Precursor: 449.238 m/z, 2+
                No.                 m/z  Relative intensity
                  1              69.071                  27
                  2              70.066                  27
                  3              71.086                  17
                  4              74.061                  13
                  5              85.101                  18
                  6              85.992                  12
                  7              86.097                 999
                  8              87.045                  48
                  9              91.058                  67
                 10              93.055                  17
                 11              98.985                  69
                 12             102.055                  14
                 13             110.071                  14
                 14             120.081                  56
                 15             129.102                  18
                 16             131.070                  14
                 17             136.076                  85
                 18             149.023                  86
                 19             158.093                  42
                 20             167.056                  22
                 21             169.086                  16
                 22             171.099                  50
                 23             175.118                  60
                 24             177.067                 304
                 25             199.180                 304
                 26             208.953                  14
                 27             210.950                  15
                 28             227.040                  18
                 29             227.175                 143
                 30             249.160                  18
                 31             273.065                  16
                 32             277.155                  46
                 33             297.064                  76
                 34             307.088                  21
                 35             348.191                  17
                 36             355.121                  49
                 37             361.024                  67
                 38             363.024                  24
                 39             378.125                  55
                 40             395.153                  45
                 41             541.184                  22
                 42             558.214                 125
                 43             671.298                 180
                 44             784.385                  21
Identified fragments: 175.118 y1, 395.153 y3, 558.214 y4, 671.298 y5, 784.385 y6, 227.175 b2, 158.093 y1-NH3, 307.088 y2-NH3, 378.125 y3-NH3, 541.184 y4-NH3, 199.180 a2, 249.160 internal LY-CO, 277.155 internal LY, 348.191 internal LYA, 86.097 imm. L/I, 136.076 imm. Y
Shortlist:
1. ILLYAC(+45.99)R [99%]
Modified residues: methylthio (MMTS) blocking on C6
Formula: C40H68N10O9S2
Matched intensity: 65%
Backbone bonds with an ion: 5 of 6
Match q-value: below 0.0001
Organism: Homo sapiens
Order not fixed by the main ion series: A5-C6

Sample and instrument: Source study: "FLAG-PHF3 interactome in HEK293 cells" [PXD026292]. The sample under study is from Homo sapiens. Conditions of this sample: strain: HEK293T; material: cells (anti-FLAG immunoprecipitate); time: 48 h after transfection; extract: glycine eluate, trypsin digest. Proteins were subjected to digestion with trypsin. Fragment spectra were generated by HCD and measured on Q Exactive.